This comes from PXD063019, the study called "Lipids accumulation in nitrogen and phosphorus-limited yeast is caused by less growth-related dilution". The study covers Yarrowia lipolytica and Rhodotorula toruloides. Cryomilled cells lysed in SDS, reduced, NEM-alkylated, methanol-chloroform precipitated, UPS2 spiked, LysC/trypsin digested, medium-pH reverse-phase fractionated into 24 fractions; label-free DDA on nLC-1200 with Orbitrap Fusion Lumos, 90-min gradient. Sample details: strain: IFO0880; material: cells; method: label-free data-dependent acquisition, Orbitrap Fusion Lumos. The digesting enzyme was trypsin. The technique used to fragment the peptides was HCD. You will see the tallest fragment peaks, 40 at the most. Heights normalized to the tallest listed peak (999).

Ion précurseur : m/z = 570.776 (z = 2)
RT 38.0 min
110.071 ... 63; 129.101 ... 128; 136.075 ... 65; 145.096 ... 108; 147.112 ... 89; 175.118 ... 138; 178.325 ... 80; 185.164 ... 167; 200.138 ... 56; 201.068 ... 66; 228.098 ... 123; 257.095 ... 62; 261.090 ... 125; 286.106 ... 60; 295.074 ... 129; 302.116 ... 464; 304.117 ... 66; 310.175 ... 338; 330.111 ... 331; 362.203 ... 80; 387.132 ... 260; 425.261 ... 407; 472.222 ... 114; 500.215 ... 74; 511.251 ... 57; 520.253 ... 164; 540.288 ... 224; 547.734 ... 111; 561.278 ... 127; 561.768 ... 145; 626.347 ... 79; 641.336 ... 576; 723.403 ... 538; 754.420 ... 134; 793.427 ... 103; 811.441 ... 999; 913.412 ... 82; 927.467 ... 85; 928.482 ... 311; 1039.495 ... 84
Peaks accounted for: 175.118 (y1+ +R); 425.261 (y3+ +HI); 540.288 (y4+ +N(deam)); 641.336 (y5+ +T); 754.420 (y6+ +L); 811.441 (y7+ +G); 1039.495 (y8+ +C(nem)); 520.253 (y8++); 330.111 (b2+ +TC(nem)); 387.132 (b3+ +G); 500.215 (b4+ +L); 793.427 (y7-H2O+); 511.251 (y8-H2O++); 302.116 (a2+); 472.222 (a4+); 561.768 (precursor-H2O++); 110.071 (immonium H)
Likeliest peptide: TC(nem)GLTN(deam)HIR
Confidence: very strong
Other candidates: n/a
Modifications: N-ethylmaleimide on C2 and deamidation on N6; Elemental formula: C47H77N15O16S; Calculated monoisotopic mass: 1139.5393 Da; Matched intensity: 59%; Bonds covered: 7 of 8; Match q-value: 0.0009; Measured neutral mass: 1139.537 Da; Order not shown by the fragments: H7-I8